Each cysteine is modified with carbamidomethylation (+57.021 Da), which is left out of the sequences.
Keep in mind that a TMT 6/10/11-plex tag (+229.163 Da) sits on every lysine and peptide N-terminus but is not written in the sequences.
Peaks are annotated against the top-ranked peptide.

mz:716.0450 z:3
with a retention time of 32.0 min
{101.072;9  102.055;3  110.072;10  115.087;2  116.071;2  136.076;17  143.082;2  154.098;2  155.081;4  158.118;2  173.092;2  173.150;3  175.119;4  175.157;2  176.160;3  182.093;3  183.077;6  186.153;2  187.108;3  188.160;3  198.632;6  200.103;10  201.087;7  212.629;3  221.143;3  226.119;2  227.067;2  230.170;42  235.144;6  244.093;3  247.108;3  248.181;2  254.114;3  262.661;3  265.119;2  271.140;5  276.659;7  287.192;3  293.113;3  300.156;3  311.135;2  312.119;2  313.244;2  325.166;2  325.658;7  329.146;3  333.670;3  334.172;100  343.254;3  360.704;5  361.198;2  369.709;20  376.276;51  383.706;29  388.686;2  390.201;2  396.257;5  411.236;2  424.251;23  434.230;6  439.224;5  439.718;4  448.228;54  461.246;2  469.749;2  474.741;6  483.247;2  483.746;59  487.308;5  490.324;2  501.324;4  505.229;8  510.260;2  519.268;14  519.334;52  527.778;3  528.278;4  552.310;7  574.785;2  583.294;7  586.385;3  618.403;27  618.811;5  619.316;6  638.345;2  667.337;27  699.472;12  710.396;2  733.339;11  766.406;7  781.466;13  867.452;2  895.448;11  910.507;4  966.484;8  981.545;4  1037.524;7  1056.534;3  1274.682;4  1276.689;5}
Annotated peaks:
- 376.276: y1
- 519.334: y2
- 618.403: y3
- 781.466: y4
- 910.507: y5
- 981.545: y6
- 287.192: b1
- 424.251: b2
- 212.629: b2++
- 552.310: b3
- 276.659: b3++
- 667.337: b4
- 334.172: b4++
- 766.406: b5
- 383.706: b5++
- 895.448: b6
- 448.228: b6++
- 966.484: b7
- 483.746: b7++
- 1037.524: b8
- 519.268: b8++
- 583.294: b9++
- 618.811: b10++
- 501.324: y2-H2O
- 325.166: b4-H2O++
- 325.658: b4-NH3++
- 439.224: b6-H2O++
- 439.718: b6-NH3++
- 474.741: b7-H2O++
- 510.260: b8-H2O++
- 574.785: b9-NH3++
- 396.257: a2
- 867.452: a6
- 115.087: internal AA-CO
- 143.082: internal AA
- 173.092: internal EA-CO
- 183.077: internal EA-H2O
- 200.103: internal AQ
- 201.087: internal EA
- 244.093: internal QD
- 265.119: internal EY-CO
- 271.140: internal AAQ
- 293.113: internal EY
- 300.156: internal VEA
- 311.135: internal QAE-H2O
- 329.146: internal QAE
- 101.072: Q immonium
- 102.055: E immonium
- 110.072: H immonium
- 136.076: Y immonium
- 230.170: cleaved tag
- 619.316: b10++ M+1
Assignment: GHQDVEAAQAEYVE[Methyl]K (confidence 90%)
PTMs: methylation on E14; Monoisotopic mass: 2145.1108 Da; From protein: Propionyl-CoA carboxylase beta chain, mitochondrial (Pccb, Q99MN9); Position in protein: 477-491

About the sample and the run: Sample source (organism): Mus musculus. Experimental condition: strain: C57BL/6 background; material: tibialis anterior muscle; health: mixed: healthy and Duchenne muscular dystrophy models; time: 16 weeks of age; multiplexed genotypes: wild type, mdx, mdx52 (3 mice each); fraction: IEF fraction 62. The protein sample was treated with trypsin for digestion. The mass spectrometer used was Q Exactive, with HCD as the fragmentation method.